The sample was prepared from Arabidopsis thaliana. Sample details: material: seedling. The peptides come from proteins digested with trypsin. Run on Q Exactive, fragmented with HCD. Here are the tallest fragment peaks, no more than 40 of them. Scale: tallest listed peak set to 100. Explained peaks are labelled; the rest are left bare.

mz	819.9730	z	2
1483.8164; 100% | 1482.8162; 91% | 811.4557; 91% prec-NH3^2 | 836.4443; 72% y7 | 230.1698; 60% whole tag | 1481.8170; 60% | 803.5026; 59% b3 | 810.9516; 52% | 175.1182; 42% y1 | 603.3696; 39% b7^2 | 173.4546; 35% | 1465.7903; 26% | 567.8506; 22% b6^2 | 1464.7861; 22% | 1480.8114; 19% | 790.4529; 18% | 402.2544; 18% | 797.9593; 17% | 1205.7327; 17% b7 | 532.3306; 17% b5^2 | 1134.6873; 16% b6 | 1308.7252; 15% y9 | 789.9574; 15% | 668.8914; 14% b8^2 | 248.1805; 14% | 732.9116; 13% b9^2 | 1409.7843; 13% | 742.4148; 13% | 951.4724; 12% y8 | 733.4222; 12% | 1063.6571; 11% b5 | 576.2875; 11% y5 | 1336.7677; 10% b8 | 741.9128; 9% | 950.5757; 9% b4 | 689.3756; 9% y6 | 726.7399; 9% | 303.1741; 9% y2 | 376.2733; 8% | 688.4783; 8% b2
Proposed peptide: (tmt)-TK(tmt)DFLAAMQR
Probability correct: 99%
Close rivals: nothing close
Calculated monoisotopic mass: 1637.9329 Da
Mass error: -0.9 ppm
Bonds covered: 9 of 9
Precursor neutral mass: 1637.931 Da